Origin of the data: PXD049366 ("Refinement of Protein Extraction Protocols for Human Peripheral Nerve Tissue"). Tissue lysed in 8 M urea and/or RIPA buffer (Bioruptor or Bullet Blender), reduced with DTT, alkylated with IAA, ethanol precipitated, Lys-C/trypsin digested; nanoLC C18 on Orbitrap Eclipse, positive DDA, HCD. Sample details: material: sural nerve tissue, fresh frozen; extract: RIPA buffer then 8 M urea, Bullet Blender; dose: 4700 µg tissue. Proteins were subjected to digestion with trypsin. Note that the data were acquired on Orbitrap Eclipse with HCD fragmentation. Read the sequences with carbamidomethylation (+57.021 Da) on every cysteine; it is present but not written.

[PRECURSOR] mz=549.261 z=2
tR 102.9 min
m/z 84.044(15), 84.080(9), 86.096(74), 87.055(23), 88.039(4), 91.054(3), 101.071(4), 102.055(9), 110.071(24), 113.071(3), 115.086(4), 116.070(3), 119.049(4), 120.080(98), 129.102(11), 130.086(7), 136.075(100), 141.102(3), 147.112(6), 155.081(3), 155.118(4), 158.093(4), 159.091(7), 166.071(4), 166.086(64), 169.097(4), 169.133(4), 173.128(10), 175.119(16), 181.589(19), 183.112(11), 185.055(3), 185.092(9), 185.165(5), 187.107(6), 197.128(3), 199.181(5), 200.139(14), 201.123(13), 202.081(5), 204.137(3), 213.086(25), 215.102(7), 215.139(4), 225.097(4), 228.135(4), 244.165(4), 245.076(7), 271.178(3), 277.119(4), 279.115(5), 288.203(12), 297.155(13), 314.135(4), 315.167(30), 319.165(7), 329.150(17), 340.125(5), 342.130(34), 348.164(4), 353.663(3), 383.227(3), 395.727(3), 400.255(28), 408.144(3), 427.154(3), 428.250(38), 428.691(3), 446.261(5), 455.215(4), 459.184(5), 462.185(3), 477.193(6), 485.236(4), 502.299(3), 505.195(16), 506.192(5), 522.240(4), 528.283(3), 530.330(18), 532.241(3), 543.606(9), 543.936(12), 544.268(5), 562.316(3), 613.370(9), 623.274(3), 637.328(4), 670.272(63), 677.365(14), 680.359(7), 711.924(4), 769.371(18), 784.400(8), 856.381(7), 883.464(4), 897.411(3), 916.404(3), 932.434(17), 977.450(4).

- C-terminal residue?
  Phenylalanine, F.

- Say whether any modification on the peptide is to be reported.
  No reportable modification.

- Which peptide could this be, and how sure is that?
  ISNIPDEYF
Confidence in the match: 95%

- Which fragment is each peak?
  84.044 (imm. E-H2O), 86.096 (imm. L/I), 87.055 (imm. N), 88.039 (imm. D), 102.055 (imm. E), 120.080 (imm. F), 136.075 (imm. Y), 166.086 (y1), 173.128 (a2), 183.112 (b2-H2O), 185.092 (internal-PD-CO), 200.139 (internal-NI-CO), 201.123 (b2), 202.081 (internal-SN), 213.086 (internal-PD), 228.135 (internal-NI), 245.076 (internal-DE), 297.155 (b3-H2O), 315.167 (b3), 329.150 (y2), 342.130 (internal-PDE), 400.255 (a4), 408.144 (internal-DEY), 428.250 (b4), 455.215 (internal-IPDE), 505.195 (internal-PDEY), 670.272 (y5), 769.371 (b7), 932.434 (b8)